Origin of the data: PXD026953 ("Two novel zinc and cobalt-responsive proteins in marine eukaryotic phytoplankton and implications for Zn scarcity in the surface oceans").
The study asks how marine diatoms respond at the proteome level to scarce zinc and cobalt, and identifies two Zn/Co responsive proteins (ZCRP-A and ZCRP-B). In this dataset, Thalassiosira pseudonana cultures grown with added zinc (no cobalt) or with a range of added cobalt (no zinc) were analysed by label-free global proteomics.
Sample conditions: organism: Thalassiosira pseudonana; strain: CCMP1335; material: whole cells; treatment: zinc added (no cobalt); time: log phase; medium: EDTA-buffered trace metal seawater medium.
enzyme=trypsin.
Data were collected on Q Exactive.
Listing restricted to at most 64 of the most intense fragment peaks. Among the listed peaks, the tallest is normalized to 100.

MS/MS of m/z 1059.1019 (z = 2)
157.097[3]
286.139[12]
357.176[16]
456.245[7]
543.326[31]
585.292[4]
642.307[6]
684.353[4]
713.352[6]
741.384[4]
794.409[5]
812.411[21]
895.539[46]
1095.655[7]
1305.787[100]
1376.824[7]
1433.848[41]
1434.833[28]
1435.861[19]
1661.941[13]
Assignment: GVEAVDLGAPITVPVGVPTLGR
Assignment confidence: 90%
Modifications: none; Elemental formula: C95H161N25O29; Matched intensity: 84%; Bond coverage: 10 of 21; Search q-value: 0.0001; Measured neutral mass: 2116.189 Da; Residues the ladder does not order: G1-V2, D6-L7, P10-I11, T12-V13, P14-V17, P18-R22
Fragment matches: 157.097 (b2) | 286.139 (b3) | 357.176 (b4) | 456.245 (b5) | 543.326 (y5) | 684.353 (b7) | 741.384 (b8) | 794.409 (b9-H2O) | 812.411 (b9) | 895.539 (y9) | 1095.655 (y11) | 1305.787 (y13) | 1376.824 (y14) | 1433.848 (y15) | 1661.941 (y17)